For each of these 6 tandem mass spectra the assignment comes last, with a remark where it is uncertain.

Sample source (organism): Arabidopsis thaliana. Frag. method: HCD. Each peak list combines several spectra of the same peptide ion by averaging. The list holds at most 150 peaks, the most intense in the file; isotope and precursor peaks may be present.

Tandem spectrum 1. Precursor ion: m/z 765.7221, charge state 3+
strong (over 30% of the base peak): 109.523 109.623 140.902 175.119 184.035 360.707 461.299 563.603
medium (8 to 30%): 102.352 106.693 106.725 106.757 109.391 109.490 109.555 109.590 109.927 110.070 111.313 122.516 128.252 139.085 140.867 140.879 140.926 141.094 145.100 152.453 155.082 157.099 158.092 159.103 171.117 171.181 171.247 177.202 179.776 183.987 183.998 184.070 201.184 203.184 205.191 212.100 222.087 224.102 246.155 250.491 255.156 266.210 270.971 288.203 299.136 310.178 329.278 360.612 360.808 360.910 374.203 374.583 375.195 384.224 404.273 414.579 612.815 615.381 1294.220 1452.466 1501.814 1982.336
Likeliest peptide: [+304.2054]-VGPPPAPSGGLPGTDNSDQ[+0.9840]AR
Conf.: 80%
Next best: [+304.2054]-VGPPPAPSGGLPGTDN[+0.9840]SDQAR, probability 10%
Too few site-determining ions to place the modification firmly.
Annotated peaks, assuming the first: [(158.09, "y(1)-NH3"), (175.12, "y(1)"), (246.16, "y(2)"), (375.20, "y(3)"), (404.27, "b(1)"), (461.30, "b(2)")]

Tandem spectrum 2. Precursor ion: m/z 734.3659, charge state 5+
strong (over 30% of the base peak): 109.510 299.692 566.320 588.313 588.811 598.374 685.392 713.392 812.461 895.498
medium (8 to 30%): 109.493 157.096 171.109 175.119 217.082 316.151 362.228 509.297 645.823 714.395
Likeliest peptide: [+304.2054]-GFGFVTMSSVSEVEAAAQQFN[+0.9840]GYELDGRPLR
Conf.: 85%
Next best: other, probability 15%
Chemical formula: C155[13C]7H247N42[15N]O52S
Calculated mass: 3666.7931 Da
Matched intensity: 88%
Cleavages seen: 9 of 30
Stretches of unproven order: T6-F20, G22-D26, G27-L30
Annotated peaks: [(175.12, "y(1)"), (217.08, "internal-SE"), (299.69, "y(5)^2"), (316.15, "internal-VSE"), (362.23, "b(1)"), (509.30, "b(2)"), (566.32, "b(3)"), (588.31, "y(10)^2"), (588.81, "y(10)^2 iso1"), (598.37, "y(5)"), (645.82, "y(11)^2"), (685.39, "a(4)"), (713.39, "b(4)"), (714.40, "b(4) iso1"), (812.46, "b(5)"), (895.50, "b(6)-H2O")]

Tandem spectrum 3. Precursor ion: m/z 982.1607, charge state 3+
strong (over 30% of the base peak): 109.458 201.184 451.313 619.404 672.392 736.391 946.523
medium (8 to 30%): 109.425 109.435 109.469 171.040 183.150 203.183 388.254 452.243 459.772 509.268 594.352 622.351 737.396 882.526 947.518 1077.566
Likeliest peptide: [+304.2054]-M[+15.9949]GINPIMM[+15.9949]SAGELESGNAGEPAK[+304.2054]
Conf.: 85%
Next best: [+304.2054]-M[+15.9949]GINPIM[+15.9949]MSAGELESGNAGEPAK[+304.2054], probability 5%
Too few site-determining ions to place the modification firmly.
Chemical formula: C109[13C]14H206N32[15N]2O42S3
Calculated mass: 2943.4601 Da
Matched intensity: 68%
Cleavages seen: 8 of 22
Stretches of unproven order: P5-I6, M8-E20, P21-A22
Annotated peaks, assuming the first: [(451.31, "y(1)"), (452.24, "b(1)"), (509.27, "b(2)"), (594.35, "a(3)"), (619.40, "y(3)"), (622.35, "b(3)"), (672.39, "b(4)-CH4SO"), (736.39, "b(4)"), (737.40, "b(4) iso1"), (882.53, "b(6)-CH4SO"), (946.52, "b(6)"), (947.52, "b(6) iso1"), (1077.57, "b(7)")]

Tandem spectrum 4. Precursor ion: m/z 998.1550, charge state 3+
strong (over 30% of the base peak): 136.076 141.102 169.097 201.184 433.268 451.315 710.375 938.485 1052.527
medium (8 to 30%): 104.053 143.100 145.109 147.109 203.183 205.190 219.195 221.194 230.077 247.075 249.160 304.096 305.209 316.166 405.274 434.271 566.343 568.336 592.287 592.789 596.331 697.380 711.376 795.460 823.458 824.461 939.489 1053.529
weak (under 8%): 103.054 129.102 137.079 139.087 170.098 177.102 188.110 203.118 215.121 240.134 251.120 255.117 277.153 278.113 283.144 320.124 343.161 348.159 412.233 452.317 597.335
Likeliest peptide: [+304.2054]-QYNLDNMMDGFYIAPAFMDK[+304.2054]
Conf.: 90%
Chemical formula: C121[13C]14H202N30[15N]2O38S3
Calculated mass: 2991.4430 Da
Matched intensity: 77%
Cleavages seen: 9 of 19
Stretches of unproven order: M7-F17
Annotated peaks: [(104.05, "immonium M"), (136.08, "immonium Y"), (137.08, "immonium Y iso1"), (141.10, "internal-AP-CO"), (169.10, "internal-AP"), (170.10, "internal-AP iso1"), (230.08, "internal-DN"), (240.13, "internal-APA"), (247.08, "internal-MD"), (249.16, "internal-YI-CO"), (277.15, "internal-YI"), (278.11, "internal-YN"), (304.10, "internal-MDG"), (305.21, "tag ion"), (316.17, "internal-PAF"), (320.12, "internal-DGF"), (343.16, "internal-NLD"), (405.27, "a(1)"), (433.27, "b(1)"), (434.27, "b(1) iso1"), (451.32, "y(1)"), (452.32, "y(1) iso1"), (566.34, "y(2)"), (568.34, "a(2)"), (596.33, "b(2)"), (597.34, "b(2) iso1"), (697.38, "y(3)"), (710.38, "b(3)"), (711.38, "b(3) iso1"), (795.46, "a(4)"), (823.46, "b(4)"), (824.46, "b(4) iso1"), (938.49, "b(5)"), (939.49, "b(5) iso1"), (1052.53, "b(6)"), (1053.53, "b(6) iso1")]

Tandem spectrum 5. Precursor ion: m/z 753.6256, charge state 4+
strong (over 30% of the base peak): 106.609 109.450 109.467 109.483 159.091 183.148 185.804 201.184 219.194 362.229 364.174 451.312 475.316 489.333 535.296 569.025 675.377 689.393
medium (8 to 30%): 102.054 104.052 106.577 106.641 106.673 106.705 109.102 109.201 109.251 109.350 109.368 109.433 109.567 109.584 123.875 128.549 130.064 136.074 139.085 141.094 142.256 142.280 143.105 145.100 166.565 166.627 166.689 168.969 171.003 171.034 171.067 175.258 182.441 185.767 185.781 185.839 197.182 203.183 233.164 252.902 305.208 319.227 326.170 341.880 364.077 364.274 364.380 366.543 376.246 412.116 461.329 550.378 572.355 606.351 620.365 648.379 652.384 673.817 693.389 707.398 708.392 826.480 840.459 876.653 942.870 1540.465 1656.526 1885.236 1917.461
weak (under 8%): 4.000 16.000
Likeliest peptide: [+304.2054]-GLMSFPLDGN[+0.9840]N[+0.9840]STDFIEDW[+15.9949]VK[+304.2054]
Conf.: 90%
Chemical formula: C121[13C]14H203N29[15N]2O44S
Calculated mass: 3010.4731 Da
Matched intensity: 21%
Cleavages seen: 7 of 20
Stretches of unproven order: P6-W19
Annotated peaks: [(102.05, "immonium E"), (104.05, "immonium M"), (159.09, "immonium W"), (305.21, "tag ion"), (362.23, "b(1)"), (451.31, "y(1)"), (475.32, "b(2)"), (550.38, "y(2)"), (606.35, "b(3)"), (675.38, "b(4)-H2O"), (693.39, "b(4)"), (840.46, "b(5)")]

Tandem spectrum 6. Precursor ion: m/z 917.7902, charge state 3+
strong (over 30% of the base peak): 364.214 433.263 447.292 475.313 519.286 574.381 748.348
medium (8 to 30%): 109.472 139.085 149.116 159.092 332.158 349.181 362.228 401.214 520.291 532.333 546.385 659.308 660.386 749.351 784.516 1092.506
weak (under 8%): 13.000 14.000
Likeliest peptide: [+304.2054]-GLVPLVGSN[+0.9840]N[+0.9840]ESWC[+57.0215]QGLDGLSSR
Conf.: 85%
Next best: other, probability 15%
Chemical formula: C110[13C]7H187N32[15N]O41S
Calculated mass: 2750.3488 Da
Matched intensity: 47%
Cleavages seen: 7 of 22
Stretches of unproven order: P4-L5, V6-W13, C14-D18, G19-L20, S21-R23
Annotated peaks: [(159.09, "immonium W"), (332.16, "y(3)-NH3"), (349.18, "y(3)"), (362.23, "b(1)"), (475.31, "b(2)"), (519.29, "y(5)"), (520.29, "y(5) iso1"), (546.39, "a(3)"), (574.38, "b(3)"), (784.52, "b(5)"), (1092.51, "y(10)")]